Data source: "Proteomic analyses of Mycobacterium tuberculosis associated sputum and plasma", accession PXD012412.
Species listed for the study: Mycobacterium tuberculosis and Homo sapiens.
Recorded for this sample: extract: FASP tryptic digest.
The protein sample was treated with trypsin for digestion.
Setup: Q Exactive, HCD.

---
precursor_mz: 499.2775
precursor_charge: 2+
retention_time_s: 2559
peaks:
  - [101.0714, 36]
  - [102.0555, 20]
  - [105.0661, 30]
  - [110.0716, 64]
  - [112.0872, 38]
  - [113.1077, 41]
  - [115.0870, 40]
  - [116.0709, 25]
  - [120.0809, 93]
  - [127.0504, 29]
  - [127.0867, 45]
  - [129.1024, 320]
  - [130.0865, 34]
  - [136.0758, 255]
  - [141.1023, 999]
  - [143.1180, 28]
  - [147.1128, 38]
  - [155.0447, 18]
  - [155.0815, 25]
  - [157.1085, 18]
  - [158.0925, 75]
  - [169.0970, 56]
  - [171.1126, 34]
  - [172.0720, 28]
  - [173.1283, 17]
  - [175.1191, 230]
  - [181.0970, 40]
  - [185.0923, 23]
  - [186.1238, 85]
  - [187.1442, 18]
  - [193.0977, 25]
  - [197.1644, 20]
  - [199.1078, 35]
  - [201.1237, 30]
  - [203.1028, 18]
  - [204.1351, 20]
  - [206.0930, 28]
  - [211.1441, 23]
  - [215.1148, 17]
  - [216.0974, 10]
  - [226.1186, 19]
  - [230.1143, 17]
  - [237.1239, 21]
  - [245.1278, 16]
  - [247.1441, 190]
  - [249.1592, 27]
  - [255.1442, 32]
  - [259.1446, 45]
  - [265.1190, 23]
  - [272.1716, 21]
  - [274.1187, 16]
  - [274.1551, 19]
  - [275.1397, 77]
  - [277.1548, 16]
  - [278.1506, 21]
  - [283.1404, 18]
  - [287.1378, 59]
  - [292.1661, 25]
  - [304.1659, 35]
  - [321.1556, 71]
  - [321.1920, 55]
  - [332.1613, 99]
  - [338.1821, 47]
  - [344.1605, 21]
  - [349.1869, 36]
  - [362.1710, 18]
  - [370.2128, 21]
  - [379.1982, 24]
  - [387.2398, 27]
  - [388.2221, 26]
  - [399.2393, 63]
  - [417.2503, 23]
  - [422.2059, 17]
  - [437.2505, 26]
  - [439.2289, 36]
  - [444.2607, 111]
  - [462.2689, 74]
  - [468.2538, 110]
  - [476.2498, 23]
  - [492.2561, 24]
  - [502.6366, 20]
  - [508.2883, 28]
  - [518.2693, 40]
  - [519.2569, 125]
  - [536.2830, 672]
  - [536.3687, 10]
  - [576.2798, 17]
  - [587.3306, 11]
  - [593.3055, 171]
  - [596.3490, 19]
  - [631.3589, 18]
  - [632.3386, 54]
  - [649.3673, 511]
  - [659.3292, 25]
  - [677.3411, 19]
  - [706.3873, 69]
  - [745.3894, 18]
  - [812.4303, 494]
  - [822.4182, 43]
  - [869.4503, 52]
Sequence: [+57.0215]-KYLPTYR (prob. 0.80); else K[+57.0215]YLPTYR (prob. 0.05)
From protein: Myeloperoxidase (MPO, P05164)
Protein positions: 474-480
Neutral mass: 996.540 Da
Assigned peaks (best match): 112.0872: Imm-R-NH3 | 136.0758: Imm-Y | 157.1085: y1-H2O | 158.0925: y1-NH3 | 171.1126: internal PT-CO | 175.1191: y1 | 181.0970: internal PT-H2O | 186.1238: b1 | 199.1078: internal PT | 211.1441: internal LP | 237.1239: internal TY-CO | 249.1592: internal YL-CO | 265.1190: internal TY | 277.1548: internal YL | 321.1556: y2-NH3 | 321.1920: a2 | 332.1613: b2-NH3 | 338.1821: y2 | 344.1605: internal PTY-H2O | 349.1869: b2 | 362.1710: internal PTY | 422.2059: y3-NH3 | 439.2289: y3 | 444.2607: b3-H2O | 462.2689: b3 | 518.2693: y4-H2O | 519.2569: y4-NH3 | 536.2830: y4 | 631.3589: y5-H2O | 632.3386: y5-NH3 | 649.3673: y5 | 812.4303: y6